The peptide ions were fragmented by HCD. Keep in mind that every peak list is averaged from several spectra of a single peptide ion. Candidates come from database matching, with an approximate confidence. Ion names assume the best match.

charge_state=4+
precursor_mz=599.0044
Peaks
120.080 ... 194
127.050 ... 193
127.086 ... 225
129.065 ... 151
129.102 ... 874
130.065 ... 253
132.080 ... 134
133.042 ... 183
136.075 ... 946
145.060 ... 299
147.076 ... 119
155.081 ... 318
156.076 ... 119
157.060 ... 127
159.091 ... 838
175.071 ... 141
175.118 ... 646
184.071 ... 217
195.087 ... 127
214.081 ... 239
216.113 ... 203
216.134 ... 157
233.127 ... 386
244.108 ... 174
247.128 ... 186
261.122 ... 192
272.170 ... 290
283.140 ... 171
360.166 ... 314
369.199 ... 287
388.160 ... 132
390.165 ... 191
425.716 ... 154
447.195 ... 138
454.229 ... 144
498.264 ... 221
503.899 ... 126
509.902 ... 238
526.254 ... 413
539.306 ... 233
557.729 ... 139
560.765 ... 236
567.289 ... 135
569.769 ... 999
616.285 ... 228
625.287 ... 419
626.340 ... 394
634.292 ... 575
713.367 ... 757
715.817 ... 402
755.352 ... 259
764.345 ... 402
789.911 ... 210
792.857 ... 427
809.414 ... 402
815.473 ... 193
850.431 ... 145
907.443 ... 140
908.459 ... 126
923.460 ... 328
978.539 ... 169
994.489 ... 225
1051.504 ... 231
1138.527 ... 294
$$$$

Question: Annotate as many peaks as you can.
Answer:
- 127.050: b2-H2O
- 127.086: internal-GP-CO
- 133.042: imm(C(cam))
- 136.075: imm(Y)
- 145.060: b2
- 147.076: internal-SS-CO
- 155.081: internal-GP
- 157.060: internal-SS-H2O
- 159.091: imm(W)
- 175.071: internal-SS
- 175.118: y1
- 184.071: b3-H2O
- 195.087: internal-GH
- 216.113: internal-GW-CO
- 233.127: y4-NH3²⁺
- 244.108: internal-GW
- 261.122: internal-PY
- 360.166: a4
- 369.199: y3
- 388.160: b4
- 390.165: internal-PYE
- 425.716: y8²⁺
- 454.229: y9²⁺
- 509.902: y15³⁺
- 526.254: y11²⁺
- 539.306: y5
- 560.765: y12-H2O²⁺
- 569.769: y12²⁺
- 625.287: y13-H2O²⁺
- 626.340: y6
- 634.292: y13²⁺
- 713.367: y7
- 715.817: y14²⁺
- 755.352: y15-H2O²⁺
- 764.345: y15²⁺
- 792.857: y16²⁺
- 850.431: y8
- 907.443: y9
- 908.459: y9 M+1
- 994.489: y10
- 1051.504: y11
- 1138.527: y12

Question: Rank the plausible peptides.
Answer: GSGWSSSC[Carbamidomethyl]GPYESGSGHSSGLGHR (confidence 99%)